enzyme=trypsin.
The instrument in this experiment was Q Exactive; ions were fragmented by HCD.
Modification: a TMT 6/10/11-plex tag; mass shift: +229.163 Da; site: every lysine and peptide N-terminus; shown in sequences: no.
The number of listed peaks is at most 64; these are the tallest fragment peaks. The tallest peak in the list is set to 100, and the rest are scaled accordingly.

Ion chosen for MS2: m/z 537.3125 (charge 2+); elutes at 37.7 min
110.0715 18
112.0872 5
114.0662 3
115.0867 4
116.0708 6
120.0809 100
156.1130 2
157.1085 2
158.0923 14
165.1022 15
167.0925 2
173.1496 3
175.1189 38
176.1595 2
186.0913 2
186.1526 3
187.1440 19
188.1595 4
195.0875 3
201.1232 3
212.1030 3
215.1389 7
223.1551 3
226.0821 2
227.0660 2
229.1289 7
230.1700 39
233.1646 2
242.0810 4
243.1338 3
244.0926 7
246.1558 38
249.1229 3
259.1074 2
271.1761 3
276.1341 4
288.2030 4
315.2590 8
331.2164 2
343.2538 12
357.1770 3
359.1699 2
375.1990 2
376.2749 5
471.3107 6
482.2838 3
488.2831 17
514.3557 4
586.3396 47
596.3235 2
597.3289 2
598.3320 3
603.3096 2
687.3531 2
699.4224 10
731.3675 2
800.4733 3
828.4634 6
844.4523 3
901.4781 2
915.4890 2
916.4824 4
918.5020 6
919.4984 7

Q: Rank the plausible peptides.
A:
* LQDIEAR | confident, 99%

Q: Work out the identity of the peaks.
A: {"y1 +R": 175.1189, "y2 +A": 246.1558, "y3 +E": 375.1990, "y4 +I": 488.2831, "y5 +D": 603.3096, "y6 +Q": 731.3675, "b1 +L": 343.2538, "b2 +Q": 471.3107, "b3 +D": 586.3396, "b4 +I": 699.4224, "b5 +E": 828.4634, "y1-18": 157.1085, "y1-17": 158.0923, "y2-17": 229.1289, "a1": 315.2590, "a5": 800.4733, "QDI internal": 357.1770, "immonium R-17": 112.0872, "cleaved tag": 230.1700}

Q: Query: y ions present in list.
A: y1, y2, y3, y4, y5 and y6.

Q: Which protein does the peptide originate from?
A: Histidinol dehydrogenase, chloroplastic (KIW84_014580, A0A9D5BNL5, Pisum sativum), residues 472 to 478.

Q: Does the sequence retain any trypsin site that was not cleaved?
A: Zero missed sites.

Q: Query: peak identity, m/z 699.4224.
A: You are looking at b4 at m/z 699.4224, which corresponds to the first 4 residues (LQDI), charge 1+.